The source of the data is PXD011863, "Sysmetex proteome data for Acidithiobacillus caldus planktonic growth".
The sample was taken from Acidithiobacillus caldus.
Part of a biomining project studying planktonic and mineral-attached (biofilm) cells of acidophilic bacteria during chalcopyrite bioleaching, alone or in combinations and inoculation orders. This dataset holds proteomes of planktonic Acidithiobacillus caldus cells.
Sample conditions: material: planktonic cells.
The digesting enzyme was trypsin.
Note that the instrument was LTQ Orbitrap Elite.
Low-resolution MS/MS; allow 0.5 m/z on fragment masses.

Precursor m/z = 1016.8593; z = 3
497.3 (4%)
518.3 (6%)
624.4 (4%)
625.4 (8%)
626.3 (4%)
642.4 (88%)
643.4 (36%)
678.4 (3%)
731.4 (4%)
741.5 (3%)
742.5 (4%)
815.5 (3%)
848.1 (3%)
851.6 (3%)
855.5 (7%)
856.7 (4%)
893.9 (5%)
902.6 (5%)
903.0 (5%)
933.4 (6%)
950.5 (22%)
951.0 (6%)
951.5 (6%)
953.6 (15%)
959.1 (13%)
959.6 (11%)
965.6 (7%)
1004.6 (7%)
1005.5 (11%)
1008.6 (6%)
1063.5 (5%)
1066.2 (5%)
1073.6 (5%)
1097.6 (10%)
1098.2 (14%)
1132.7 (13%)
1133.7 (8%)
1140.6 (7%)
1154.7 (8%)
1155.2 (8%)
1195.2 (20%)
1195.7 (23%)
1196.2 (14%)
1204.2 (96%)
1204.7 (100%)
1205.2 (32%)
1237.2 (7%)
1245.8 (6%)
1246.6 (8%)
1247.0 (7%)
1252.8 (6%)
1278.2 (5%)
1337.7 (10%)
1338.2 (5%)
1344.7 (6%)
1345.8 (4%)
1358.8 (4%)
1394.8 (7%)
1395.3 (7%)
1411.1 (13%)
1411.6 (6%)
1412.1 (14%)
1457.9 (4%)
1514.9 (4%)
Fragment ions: 642.4 is y6 | 741.5 is y7 +V | 855.5 is y8 +N | 1132.7 is y10 +NY | 1245.8 is y11 +I | 950.5 is b8 | 1344.7 is b12 | 902.6 is b16^2 | 959.1 is b17^2 +I | 1204.2 is b21^2 | 1252.8 is b22^2 +P | 1337.7 is b24^2 +GL | 1394.8 is b25^2 +N | 624.4 is y6-H2O | 625.4 is y6-NH3 | 1358.8 is y12-H2O | 933.4 is b8-NH3 | 1195.2 is b21-H2O^2 | 1097.6 is b19^2 or y20-H2O^2 | 626.3 is y6-NH3+i | 643.4 is y6+i | 856.7 is y8+i | 1133.7 is y10+i | 1345.8 is b12+i
Sequences that fit:
1. EHPDMLNIPLAISIQMINYNVPGLNNK	fairly high, 90%
Mods: none | Formula: C135H218N36O40S2 | Theoretical neutral mass: 3047.5572 Da | Precursor error: -0.4 ppm | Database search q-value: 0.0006 | From protein: Phosphate-binding protein PstS (BAE27_10160, A0A1E7YL86) | Taxon: Acidithiobacillus caldus | Stretches of unproven order: E1-I8, P9-I12, S13-M16, N18-Y19, G23-L24, N26-K27